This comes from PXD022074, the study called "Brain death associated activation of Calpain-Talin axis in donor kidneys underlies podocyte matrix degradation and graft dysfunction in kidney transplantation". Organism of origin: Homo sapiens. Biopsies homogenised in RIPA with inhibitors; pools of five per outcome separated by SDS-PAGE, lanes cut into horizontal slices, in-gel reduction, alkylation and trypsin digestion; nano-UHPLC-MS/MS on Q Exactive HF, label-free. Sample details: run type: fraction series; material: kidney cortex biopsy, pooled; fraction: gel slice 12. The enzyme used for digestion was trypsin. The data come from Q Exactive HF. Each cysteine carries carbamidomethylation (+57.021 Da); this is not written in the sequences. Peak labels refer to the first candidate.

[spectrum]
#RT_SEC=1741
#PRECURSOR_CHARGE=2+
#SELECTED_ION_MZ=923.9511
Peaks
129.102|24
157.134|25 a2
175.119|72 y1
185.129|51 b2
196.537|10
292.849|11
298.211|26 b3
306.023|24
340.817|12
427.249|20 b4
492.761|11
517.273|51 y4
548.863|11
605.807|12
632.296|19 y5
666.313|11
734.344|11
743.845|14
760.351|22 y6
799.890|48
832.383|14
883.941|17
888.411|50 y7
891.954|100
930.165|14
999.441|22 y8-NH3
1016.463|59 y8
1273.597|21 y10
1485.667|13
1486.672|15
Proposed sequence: ALIEM[Oxidation]EKQQQDQVDR (prob. 0.99)
PTMs: oxidation on M5 | Backbone bonds with an ion: 10 of 14 | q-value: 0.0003